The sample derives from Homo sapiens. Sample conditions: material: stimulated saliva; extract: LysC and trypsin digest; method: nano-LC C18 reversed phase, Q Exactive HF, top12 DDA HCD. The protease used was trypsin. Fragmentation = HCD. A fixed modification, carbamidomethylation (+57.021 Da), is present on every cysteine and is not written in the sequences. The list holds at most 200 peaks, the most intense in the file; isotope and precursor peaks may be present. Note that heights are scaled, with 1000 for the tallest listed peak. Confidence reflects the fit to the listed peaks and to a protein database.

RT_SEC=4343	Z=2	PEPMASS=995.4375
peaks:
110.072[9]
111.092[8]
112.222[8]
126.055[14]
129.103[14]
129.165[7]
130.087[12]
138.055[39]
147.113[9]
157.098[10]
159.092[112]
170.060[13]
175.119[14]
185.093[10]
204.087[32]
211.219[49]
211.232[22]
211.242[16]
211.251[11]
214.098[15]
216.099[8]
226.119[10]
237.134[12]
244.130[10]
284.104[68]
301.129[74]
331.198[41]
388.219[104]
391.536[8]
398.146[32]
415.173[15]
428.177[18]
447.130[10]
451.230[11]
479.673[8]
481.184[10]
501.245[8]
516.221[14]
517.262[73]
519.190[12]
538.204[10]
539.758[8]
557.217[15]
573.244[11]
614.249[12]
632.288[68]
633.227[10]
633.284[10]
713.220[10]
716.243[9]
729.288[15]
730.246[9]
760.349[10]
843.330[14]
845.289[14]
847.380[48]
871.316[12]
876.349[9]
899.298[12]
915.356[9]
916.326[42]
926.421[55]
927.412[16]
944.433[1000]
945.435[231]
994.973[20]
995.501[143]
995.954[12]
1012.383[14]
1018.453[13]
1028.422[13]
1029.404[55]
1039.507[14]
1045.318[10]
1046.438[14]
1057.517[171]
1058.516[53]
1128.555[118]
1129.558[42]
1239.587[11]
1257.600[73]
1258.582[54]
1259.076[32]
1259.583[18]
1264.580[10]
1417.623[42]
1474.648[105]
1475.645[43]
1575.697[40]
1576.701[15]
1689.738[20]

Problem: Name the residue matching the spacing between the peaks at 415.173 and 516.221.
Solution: With a residue mass of 101.048, threonine (T) matches the gap of 101.048.

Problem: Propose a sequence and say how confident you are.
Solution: WNNTGCQ[Deamidated]ALPSQDEGPSK - 0.99

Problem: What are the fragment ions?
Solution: 944.43 [y(9)]; 945.44 [y(9) iso1]; 1057.52 [y(10)]; 1128.56 [y(11)]; 159.09 [Imm-W]; 1474.65 [y(14)]; 388.22 [y(4)]; 301.13 [b(2)]; 517.26 [y(5)]; 1257.60 [y(12)]; 632.29 [y(6)]; 284.10 [b(2)-NH3]; 1029.40 [b(9)-NH3]; 926.42 [y(9)-H2O]; 1058.52 [y(10) iso1]; 847.38 [y(8)]; 1475.65 [y(14) iso1]; 1129.56 [y(11) iso1]; 916.33 [b(8)-NH3]; 1417.62 [y(13)]; 331.20 [y(3)]; 1575.70 [y(15)]; 398.15 [b(3)-NH3]; 1689.74 [y(16)]; 428.18 [internal-PSQD]; 927.41 [y(9)-NH3]; 1576.70 [y(15) iso1]; 557.22 [internal-PSQDE]; 415.17 [b(3)]; 845.29 [b(7)-NH3]; 1039.51 [y(10)-H2O]; 516.22 [b(4)]; 129.10 [y(1)-H2O]; 1046.44 [b(9)]; 1028.42 [b(9)-H2O]; 130.09 [y(1)-NH3]; 1239.59 [y(12)-H2O]; 573.24 [b(5)]; 185.09 [internal-PS]; 157.10 [internal-PS-CO]; 760.35 [y(7)]; 147.11 [y(1)]; 716.24 [b(6)-NH3]; 216.10 [internal-NT]

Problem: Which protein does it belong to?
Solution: Polymeric immunoglobulin receptor (PIGR, P01833), residues 498 to 515.

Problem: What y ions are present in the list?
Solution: y1, y3, y4, y5, y6, y7, y8, y9, y10, y11, y12, y13, y14, y15 and y16.

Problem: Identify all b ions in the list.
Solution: b2, b3, b4, b5 and b9.

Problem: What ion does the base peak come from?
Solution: mz=944.433; ion=y(9); description=the last 9 residues (PSQDEGPSK), charge 1+